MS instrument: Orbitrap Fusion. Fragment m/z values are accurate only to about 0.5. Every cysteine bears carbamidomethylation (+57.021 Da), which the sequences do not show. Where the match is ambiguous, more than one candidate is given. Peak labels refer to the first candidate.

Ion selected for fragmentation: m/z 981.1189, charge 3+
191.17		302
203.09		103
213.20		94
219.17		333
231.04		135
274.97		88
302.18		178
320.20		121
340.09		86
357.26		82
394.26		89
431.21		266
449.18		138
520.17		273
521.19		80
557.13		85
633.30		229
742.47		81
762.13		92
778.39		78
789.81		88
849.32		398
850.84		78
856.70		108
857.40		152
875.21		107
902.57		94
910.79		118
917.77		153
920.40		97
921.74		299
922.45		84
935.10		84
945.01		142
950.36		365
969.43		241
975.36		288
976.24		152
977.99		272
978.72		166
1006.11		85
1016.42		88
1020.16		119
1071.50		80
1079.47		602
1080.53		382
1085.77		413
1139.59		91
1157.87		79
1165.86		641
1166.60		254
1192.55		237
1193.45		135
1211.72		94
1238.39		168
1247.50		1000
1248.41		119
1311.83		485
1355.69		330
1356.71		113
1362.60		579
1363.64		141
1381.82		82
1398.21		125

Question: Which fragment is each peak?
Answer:
- y5, 520.17
- y6, 633.30
- y7, 762.13
- y8, 849.32
- y9, 950.36
- y10, 1079.47
- y11, 1192.55
- y12, 1355.69
- y13 2+, 742.47
- y16 2+, 857.40
- y17 2+, 921.74
- y18 2+, 977.99
- y20 2+, 1085.77
- y21 2+, 1165.86
- y22 2+, 1247.50
- y23 2+, 1311.83
- y24 2+, 1362.60
- b2, 219.17
- b3, 320.20
- b4, 449.18
- b21 2+, 1211.72
- b3-H2O, 302.18
- b4-H2O, 431.21
- a2, 191.17
- parent-H2O 3+, 975.36
- y5 M+1, 521.19
- y10 M+1, 1080.53
- y11 M+1, 1193.45
- y12 M+1, 1356.71

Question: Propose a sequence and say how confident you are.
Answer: FATEYCNTIEGTAKYIETSELCGGAR
ID confidence: near certain, 99%
Alternative assignments: nothing close

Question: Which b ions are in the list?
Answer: b2, b3, b4 and b21.

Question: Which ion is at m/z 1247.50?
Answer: At m/z 1247.50 the ion is y22 2+, which denotes the last 22 residues (YCNTIEGTAKYIETSELCGGAR), charge 2+.